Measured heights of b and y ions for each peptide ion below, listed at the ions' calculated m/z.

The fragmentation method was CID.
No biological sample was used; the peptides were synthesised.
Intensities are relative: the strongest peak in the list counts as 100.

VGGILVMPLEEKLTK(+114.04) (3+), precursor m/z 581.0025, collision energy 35
214.119 7 b3
261.156 16 y1
327.203 19 b4
362.203 7 y2
366.716 3 y5²⁺
431.237 2 y6²⁺
440.287 23 b5
475.287 6 y3
487.779 5 y7²⁺
536.306 61 y8²⁺
539.355 28 b6
601.826 65 y9²⁺
603.382 4 y4
633.860 3 b12²⁺
651.360 54 y10²⁺
670.396 14 b7
690.402 7 b13²⁺
707.902 100 y11²⁺
732.425 13 y5
740.926 10 b14²⁺
764.444 17 y12²⁺
767.448 3 b8
792.955 38 y13²⁺
821.466 38 y14²⁺
861.468 8 y6
880.532 2 b9
974.552 2 y7
1071.604 13 y8
1202.645 2 y9

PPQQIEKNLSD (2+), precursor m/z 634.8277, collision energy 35
221.077 3 y2
323.171 5 b3
334.161 3 y3
353.174 2 y6²⁺
409.716 2 y7²⁺
411.229 5 b7²⁺
448.204 3 y4
451.230 13 b4
468.251 10 b8²⁺
473.746 1 y8²⁺
524.793 31 b9²⁺
537.775 8 y9²⁺
564.314 31 b5
568.309 100 b10²⁺
576.299 11 y5
586.301 31 y10²⁺
693.357 38 b6
705.341 10 y6
818.425 4 y7
821.452 29 b7
935.495 7 b8
946.484 4 y8
1048.579 4 b9
1074.543 3 y9
1171.595 2 y10

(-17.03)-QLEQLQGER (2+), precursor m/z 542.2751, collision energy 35
175.119 10 y1
225.123 7 b2
304.162 6 y2
354.166 15 b3
361.183 100 y3
365.696 10 y6²⁺
430.217 13 y7²⁺
482.225 44 b4
486.759 3 y8²⁺
489.242 60 y4
595.309 82 b5
602.326 39 y5
723.367 35 b6
730.384 16 y6
780.389 8 b7
909.431 13 b8

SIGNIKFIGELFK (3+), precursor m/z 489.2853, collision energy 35
201.123 11 b2
258.145 2 b3
353.710 5 y6²⁺
372.188 1 b4
380.721 1 b7²⁺
407.265 2 y3
427.245 5 y7²⁺
437.263 7 b8²⁺
465.774 1 b9²⁺
536.308 1 y4
593.329 28 y5
604.856 3 y10²⁺
613.367 2 b6
633.366 100 y11²⁺
706.413 4 y6
760.435 4 b7
853.482 3 y7

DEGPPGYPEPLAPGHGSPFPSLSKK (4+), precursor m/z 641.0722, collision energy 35
245.077 6 b2
302.098 4 b3
330.208 2 y6²⁺
399.151 2 b4
446.910 5 y13³⁺
470.589 2 y14³⁺
496.204 2 b5
540.635 49 y16³⁺
553.225 3 b6
583.649 2 y17³⁺
616.000 79 y18³⁺
659.409 2 y6
669.862 16 y13²⁺
670.355 9 y19³⁺
705.380 6 y14²⁺
716.289 23 b7
721.713 27 y21³⁺
754.064 42 y22³⁺
761.922 2 y15²⁺
773.071 100 y23³⁺
805.725 1 b24³⁺
810.449 59 y16²⁺
829.876 1 b17²⁺
874.970 3 y17²⁺
923.497 14 y18²⁺
942.384 7 b9
951.936 2 b19²⁺
1082.065 2 y21²⁺

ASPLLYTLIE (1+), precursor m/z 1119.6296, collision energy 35
482.297 1 b5
638.340 2 y5
645.361 7 b6
746.408 8 b7
751.424 2 y6
859.492 52 b8
961.560 8 y8
972.576 100 b9

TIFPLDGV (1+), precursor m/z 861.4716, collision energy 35
362.207 1 b3
459.260 1 b4
500.271 100 y5
572.344 4 b5
647.340 61 y6
687.371 16 b6
744.393 12 b7

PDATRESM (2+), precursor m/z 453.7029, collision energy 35
150.058 7 y1
213.087 40 b2
237.090 12 y2
284.124 12 b3
335.661 7 b6²⁺
379.177 42 b7²⁺
385.172 5 b4
522.234 9 y4
541.273 5 b5
623.282 28 y5
670.315 12 b6
694.319 100 y6
757.348 14 b7
809.346 53 y7

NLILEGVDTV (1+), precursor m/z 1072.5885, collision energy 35
341.218 7 b3
454.302 7 b4
490.251 1 y5
583.345 27 b5
619.293 21 y6
640.366 27 b6
732.377 33 y7
739.435 76 b7
845.461 10 y8
854.462 32 b8
955.509 100 b9

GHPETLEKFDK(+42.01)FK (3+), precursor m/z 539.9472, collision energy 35
195.088 11 b2
427.742 1 y6²⁺
464.287 2 y3
577.777 1 b10²⁺
579.314 1 y4
599.329 3 y9²⁺
712.377 100 y11²⁺
726.382 3 y5
736.364 1 b12²⁺
764.357 2 b7
854.477 1 y6

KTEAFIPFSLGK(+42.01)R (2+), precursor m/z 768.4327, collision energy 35
359.193 1 b3
402.246 2 y3
430.230 2 b4
515.330 2 y4
577.298 7 b5
602.362 3 y5
653.861 1 y11²⁺
681.377 1 b12²⁺
690.382 39 b6
704.385 2 y12²⁺
749.430 2 y6
846.483 100 y7
934.503 2 b8
959.567 19 y8
1021.535 1 b9
1106.636 12 y9
1134.619 1 b10
1177.673 8 y10
1306.715 6 y11
1361.746 2 b12
1407.763 8 y12

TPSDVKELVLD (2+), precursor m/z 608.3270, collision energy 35
199.108 9 b2
247.129 36 y2
286.140 2 b3
346.197 4 y3
379.190 1 b7²⁺
401.167 7 b4
435.732 4 b8²⁺
459.281 1 y4
485.266 18 b9²⁺
500.235 30 b5
509.277 3 y9²⁺
541.808 78 b10²⁺
557.803 25 y10²⁺
588.324 2 y5
628.330 4 b6
716.419 12 y6
757.373 4 b7
815.487 10 y7
870.457 20 b8
930.514 6 y8
969.525 100 b9
1017.546 18 y9
1082.609 5 b10

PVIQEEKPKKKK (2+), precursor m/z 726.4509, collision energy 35
310.213 5 b3
403.303 4 y3
443.298 2 y7²⁺
531.398 4 y4
567.314 7 b5
589.351 12 b10²⁺
628.450 53 y5
653.398 100 b11²⁺
677.924 15 y11²⁺
696.356 16 b6
756.545 11 y6
824.451 13 b7
885.588 10 y7
1014.631 7 y8
1049.599 14 b9
1142.689 5 y9
1177.694 14 b10

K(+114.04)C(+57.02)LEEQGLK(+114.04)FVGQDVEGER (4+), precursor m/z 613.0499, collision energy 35
175.119 1 y1
245.616 2 y4²⁺
258.634 1 b3²⁺
295.151 8 y5²⁺
304.162 2 y2
323.155 2 b4²⁺
352.664 5 y6²⁺
361.183 38 y3
387.676 9 b5²⁺
403.176 4 b2
416.693 7 y7²⁺
438.887 2 b9³⁺
445.204 16 y8²⁺
451.705 25 b6²⁺
459.897 1 y11³⁺
480.216 15 b7²⁺
487.910 2 b10³⁺
490.226 100 y4
494.738 7 y9²⁺
497.591 4 y12³⁺
516.260 9 b3
520.933 7 b11³⁺
536.758 41 b8²⁺
539.940 9 b12³⁺
559.285 6 y14³⁺
568.273 31 y10²⁺
582.626 16 b13³⁺
589.294 27 y5
602.299 7 y15³⁺
620.968 24 b14³⁺
645.302 51 b4
653.991 40 b15³⁺
657.827 33 b9²⁺
683.008 4 y17³⁺
689.341 44 y11²⁺
697.005 24 b16³⁺
704.321 34 y6
716.013 5 b17³⁺
731.361 31 b10²⁺
745.884 26 y12²⁺
774.345 59 b5
780.896 69 b11²⁺
809.406 31 b12²⁺
832.380 4 y7
838.424 7 y14²⁺
873.436 25 b13²⁺
889.401 6 y8
902.404 7 b6
902.945 4 y15²⁺
930.949 39 b14²⁺
959.425 6 b7
980.483 11 b15²⁺
1072.509 4 b8
1073.515 2 b17²⁺